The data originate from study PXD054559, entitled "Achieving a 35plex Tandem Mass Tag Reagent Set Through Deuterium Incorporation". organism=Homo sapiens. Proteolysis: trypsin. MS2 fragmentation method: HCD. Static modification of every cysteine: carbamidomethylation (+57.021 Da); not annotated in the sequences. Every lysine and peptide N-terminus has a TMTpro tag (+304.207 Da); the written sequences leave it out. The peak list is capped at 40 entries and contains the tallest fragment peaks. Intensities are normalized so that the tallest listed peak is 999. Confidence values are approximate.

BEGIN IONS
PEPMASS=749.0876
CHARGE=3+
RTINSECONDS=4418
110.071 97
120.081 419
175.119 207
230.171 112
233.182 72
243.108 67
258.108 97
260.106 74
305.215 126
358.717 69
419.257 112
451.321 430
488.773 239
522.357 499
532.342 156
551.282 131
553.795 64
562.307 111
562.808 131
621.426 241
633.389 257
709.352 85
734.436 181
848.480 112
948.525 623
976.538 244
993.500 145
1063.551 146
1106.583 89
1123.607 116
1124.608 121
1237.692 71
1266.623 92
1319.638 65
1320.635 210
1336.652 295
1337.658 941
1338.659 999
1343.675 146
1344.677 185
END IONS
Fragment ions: 451.321: y1 +K, 522.357: y2 +A, 621.426: y3 +V, 419.257: b1 +N, 532.342: b2 +L, 633.389: b3 +T, 734.436: b4 +T, 848.480: b5 +N, 976.538: b6 +Q, 1123.607: b7 +F, 1106.583: b7-17, 120.081: imm. F, 305.215: intact tag, 1124.608: b7 13C
ID: NLTTNQFLMQEVAK (prob. 99%)
Theoretical neutral mass: 2244.2433 Da; Precursor mass error: -1.1 ppm; Explained intensity: 36%; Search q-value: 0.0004; Protein: Constitutive coactivator of PPAR-gamma-like protein 2 (FAM120C, Q9NX05); Position in protein: 286-299; Organism: Homo sapiens; Neutral mass: 2244.241 Da; Order not fixed by the main ion series: L8-E11